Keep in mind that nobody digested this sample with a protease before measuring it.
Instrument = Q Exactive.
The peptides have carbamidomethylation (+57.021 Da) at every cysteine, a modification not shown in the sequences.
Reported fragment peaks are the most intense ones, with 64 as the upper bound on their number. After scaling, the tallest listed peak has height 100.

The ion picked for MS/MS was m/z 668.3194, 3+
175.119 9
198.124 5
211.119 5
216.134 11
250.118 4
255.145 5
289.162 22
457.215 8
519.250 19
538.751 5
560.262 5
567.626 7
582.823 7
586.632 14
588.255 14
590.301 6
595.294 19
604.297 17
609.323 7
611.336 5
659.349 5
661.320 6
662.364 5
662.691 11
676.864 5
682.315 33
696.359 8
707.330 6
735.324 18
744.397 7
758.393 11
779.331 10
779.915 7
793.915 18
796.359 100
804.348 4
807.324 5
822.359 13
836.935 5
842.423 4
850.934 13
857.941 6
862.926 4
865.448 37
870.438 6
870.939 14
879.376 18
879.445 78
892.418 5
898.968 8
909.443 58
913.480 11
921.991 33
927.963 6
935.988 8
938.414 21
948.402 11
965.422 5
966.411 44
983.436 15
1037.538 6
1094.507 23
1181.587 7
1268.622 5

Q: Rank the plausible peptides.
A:
  ARDNMFSGSKINYTENR (0.99)

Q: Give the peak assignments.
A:
m/z 175.119: y1
m/z 198.124: internal-SK-18
m/z 211.119: b2-17
m/z 216.134: internal-SK
m/z 289.162: y2
m/z 457.215: b4
m/z 519.250: y4
m/z 538.751: b10-18^2
m/z 560.262: a5
m/z 588.255: b5
m/z 595.294: b11-18^2
m/z 604.297: b11^2
m/z 661.320: b12^2
m/z 682.315: y5
m/z 707.330: a6
m/z 735.324: b6
m/z 779.331: y6-17
m/z 796.359: y6
m/z 804.348: b7-18
m/z 822.359: b7
m/z 879.376: b8
m/z 892.418: y7-17
m/z 909.443: y7
m/z 938.414: a9
m/z 948.402: b9-18
m/z 966.411: b9
m/z 1037.538: y8
m/z 1094.507: b10
m/z 1181.587: y10
m/z 1268.622: y11

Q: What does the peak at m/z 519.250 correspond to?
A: The peak at m/z 519.250 is assigned to y4, which represents the last 4 residues (TENR), charge 1+.

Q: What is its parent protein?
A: Glucose-6-phosphate isomerase (Gpi, P06745, Mus musculus), residues 80 to 96.